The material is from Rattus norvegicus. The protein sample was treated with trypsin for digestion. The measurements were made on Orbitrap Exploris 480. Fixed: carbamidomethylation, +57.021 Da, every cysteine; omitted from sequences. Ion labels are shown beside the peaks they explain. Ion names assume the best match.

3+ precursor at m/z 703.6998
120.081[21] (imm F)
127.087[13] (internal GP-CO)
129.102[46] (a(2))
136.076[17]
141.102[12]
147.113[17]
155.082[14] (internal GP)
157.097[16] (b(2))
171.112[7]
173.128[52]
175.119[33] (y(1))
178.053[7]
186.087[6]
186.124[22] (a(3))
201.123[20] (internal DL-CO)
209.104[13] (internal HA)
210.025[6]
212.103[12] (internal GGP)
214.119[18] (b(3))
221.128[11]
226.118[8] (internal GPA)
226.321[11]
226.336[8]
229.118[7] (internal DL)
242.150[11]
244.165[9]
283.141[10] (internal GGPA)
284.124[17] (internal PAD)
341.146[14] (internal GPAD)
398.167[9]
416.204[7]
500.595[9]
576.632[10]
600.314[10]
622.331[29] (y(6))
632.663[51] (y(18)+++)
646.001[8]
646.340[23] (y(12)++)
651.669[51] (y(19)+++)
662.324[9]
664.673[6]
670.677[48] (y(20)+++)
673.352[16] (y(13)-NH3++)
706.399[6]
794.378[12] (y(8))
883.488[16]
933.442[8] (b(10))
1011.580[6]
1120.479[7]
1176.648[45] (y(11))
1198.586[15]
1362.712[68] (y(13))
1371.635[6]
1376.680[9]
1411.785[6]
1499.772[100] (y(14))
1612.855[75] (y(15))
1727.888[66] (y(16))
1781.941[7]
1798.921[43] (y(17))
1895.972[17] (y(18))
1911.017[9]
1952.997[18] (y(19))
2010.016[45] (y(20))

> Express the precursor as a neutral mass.
Take the m/z, subtract 1.00728, multiply what remains by 3, and you get 2108.078 Da.

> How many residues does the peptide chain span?
Number of residues: 21.

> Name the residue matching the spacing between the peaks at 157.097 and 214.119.
The step is 57.022; glycine (G) has residue mass 57.021 and matches it.

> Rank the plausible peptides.
- VGGPADLHADLLRGDSFVGGR (near certain, 99%)